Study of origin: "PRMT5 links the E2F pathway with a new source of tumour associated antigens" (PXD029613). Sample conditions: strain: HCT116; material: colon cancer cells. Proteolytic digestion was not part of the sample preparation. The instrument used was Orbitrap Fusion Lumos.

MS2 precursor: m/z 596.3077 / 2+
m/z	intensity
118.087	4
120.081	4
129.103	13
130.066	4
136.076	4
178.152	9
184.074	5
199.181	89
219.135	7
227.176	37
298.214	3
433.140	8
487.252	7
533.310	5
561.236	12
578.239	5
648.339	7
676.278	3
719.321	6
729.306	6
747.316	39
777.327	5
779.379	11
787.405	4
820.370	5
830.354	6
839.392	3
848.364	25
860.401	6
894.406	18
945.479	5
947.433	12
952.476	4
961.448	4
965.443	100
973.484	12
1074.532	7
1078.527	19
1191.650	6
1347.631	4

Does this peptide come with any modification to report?
No modification to report.

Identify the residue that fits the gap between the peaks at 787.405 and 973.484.
Difference 186.079, in line with tryptophan (W) (residue mass 186.079).

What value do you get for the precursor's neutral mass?
Neutral mass: 1190.601 Da; formula: (m/z − 1.00728) × 2.

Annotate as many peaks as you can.
y1 at 118.087, a2 at 199.181, y2 at 219.135, b2 at 227.176, b3 at 298.214, int ADMD at 433.140, y4 at 533.310, y5 at 648.339, y6 at 779.379, b7 at 787.405, y7 at 894.406, y8-18 at 947.433, y8 at 965.443, b8 at 973.484, b9 at 1074.532, y9 at 1078.527

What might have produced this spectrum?
IIADMDKWTV
Probability correct: 99%